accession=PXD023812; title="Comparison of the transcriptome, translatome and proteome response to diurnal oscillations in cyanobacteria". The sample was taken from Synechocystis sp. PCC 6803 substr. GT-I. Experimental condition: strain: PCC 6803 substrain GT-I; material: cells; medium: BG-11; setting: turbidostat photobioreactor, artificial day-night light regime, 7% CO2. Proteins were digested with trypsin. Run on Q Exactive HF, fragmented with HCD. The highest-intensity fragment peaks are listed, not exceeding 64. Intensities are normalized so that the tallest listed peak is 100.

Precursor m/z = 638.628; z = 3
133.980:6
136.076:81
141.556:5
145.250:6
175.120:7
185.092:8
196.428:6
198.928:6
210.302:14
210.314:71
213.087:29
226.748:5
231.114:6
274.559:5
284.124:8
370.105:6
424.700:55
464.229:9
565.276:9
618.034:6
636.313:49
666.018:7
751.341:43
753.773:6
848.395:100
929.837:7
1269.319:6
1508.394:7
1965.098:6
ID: VIQNFDEGYPDATGTMR (confidence 90%)
PTMs: none; Chemical formula: C82H124N22O29S; Calculated mass: 1912.8625 Da; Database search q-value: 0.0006; Source protein: Slr1855 protein (slr1855, P73606); Species: Synechocystis sp.; Observed mass: 1912.862 Da
Fragment matches: [(136.076, "imm. Y"), (175.120, "y1"), (185.092, "int(PD-CO)"), (213.087, "int(PD)"), (284.124, "int(PDA)"), (424.700, "y8²⁺"), (464.229, "y4"), (565.276, "y5"), (636.313, "y6"), (751.341, "y7"), (848.395, "y8")]